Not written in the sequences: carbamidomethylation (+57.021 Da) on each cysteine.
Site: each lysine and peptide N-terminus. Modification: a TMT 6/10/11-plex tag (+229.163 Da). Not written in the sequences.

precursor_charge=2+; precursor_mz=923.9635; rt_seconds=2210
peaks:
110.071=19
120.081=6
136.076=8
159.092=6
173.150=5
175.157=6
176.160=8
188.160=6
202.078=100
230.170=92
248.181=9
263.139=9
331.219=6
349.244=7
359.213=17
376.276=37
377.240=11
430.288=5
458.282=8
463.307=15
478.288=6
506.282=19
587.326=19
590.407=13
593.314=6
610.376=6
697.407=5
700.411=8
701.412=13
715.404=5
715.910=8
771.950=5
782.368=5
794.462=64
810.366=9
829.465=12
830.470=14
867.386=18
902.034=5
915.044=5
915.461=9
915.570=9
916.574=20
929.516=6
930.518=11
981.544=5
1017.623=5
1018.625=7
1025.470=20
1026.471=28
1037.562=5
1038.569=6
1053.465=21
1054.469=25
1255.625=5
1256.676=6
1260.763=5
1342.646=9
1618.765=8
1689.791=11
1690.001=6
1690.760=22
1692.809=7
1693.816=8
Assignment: FESGCGWPSFSK
P(correct): 0.99
Modified residues: only the fixed ones; Chemical formula: C79[13C]8H125N17[15N]2O23S; Calculated monoisotopic mass: 1845.9126 Da; Explained intensity: 44%; Bond coverage: 10 of 11; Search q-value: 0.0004
Fragment annotation:
120.081,F immonium
159.092,W immonium
230.170,whole tag
349.244,a1
376.276,y1
377.240,b1
463.307,y2
478.288,a2
506.282,b2
593.314,b3
610.376,y3
697.407,y4
782.368,a5
794.462,y5
810.366,b5
867.386,b6
1025.470,a7
1037.562,y7
1038.569,y7 13C
1053.465,b7
1054.469,b7 13C

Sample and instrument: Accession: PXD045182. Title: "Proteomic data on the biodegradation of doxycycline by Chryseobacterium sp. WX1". The sample was obtained from Chryseobacterium sp. P567. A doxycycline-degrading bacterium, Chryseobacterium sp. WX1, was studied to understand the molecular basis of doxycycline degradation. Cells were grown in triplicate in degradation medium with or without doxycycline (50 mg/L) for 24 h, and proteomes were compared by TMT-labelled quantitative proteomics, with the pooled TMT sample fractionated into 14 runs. Sample details: strain: WX1; material: cells; time: 24 h; medium: doxycycline degradation medium. Protease for the digest: trypsin. Acquisition details: instrument Orbitrap Exploris 480, fragmentation HCD.